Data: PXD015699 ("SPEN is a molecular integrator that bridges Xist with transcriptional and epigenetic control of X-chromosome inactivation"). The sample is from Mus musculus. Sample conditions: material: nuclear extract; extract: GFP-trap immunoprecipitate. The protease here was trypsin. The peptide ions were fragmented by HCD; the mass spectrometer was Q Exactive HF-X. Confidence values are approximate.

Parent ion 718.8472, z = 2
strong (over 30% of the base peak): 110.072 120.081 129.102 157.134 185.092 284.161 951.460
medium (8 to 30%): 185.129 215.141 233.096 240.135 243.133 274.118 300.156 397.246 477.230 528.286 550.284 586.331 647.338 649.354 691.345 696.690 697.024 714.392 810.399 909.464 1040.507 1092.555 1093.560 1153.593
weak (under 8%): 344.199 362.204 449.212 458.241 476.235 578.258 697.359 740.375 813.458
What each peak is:
578.258: y5
691.345: y6
951.460: y8
476.235: y8^2+
185.129: b2
300.156: b3
129.102: y1-H2O
157.134: a2
Candidates, best first: {"LADWPYIEQCAK": "firm"}
Calculated monoisotopic mass: 1435.6806 Da | Share of listed intensity explained: 34% | Bonds covered: 5 of 11 | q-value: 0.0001 | Organism: Mus musculus | Measured neutral mass: 1435.680 Da | Order not fixed by the main ion series: L1-A2, P5-Y6, E8-K12